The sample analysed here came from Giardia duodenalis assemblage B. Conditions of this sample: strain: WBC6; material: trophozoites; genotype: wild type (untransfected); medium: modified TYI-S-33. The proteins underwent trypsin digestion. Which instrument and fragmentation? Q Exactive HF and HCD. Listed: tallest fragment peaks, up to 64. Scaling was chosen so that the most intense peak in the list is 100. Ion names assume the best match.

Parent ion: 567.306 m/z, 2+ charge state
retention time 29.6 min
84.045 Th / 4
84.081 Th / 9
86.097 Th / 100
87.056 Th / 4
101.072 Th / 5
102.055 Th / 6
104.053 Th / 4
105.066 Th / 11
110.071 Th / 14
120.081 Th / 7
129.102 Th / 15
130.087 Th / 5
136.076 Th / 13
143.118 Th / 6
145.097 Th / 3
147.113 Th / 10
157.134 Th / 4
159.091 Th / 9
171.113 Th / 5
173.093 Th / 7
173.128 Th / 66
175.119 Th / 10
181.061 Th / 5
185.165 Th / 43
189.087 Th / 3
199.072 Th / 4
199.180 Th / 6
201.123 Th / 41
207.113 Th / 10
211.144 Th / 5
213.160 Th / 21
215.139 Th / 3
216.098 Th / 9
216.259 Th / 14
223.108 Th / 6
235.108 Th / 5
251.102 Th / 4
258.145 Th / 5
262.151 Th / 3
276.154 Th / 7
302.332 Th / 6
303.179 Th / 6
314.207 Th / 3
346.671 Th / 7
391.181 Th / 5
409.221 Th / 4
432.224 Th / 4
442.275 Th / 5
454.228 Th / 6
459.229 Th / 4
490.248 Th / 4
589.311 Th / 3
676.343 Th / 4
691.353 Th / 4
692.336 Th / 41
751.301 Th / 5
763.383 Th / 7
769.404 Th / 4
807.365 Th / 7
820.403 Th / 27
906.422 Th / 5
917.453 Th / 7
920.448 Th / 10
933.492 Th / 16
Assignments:
147.113: y1
276.154: y2
391.181: y3
490.248: y4
589.311: y5
676.343: y6
763.383: y7
820.403: y8
933.492: y9
201.123: b2
314.207: b3
129.102: y1-H2O
130.087: y1-NH3
258.145: y2-H2O
173.128: a2
143.118: internal-LG-CO
171.113: internal-LG
84.045: immonium E-H2O
84.081: immonium K-NH3
86.097: immonium L/I
102.055: immonium E
Matches:
1) SLLGSSVVDEK (prob. 0.99)
Mods: none
Molecular formula: C48H84N12O19
Backbone bonds with an ion: 9 of 10
Precursor neutral mass: 1132.597 Da
Residues the ladder does not order: S1-L2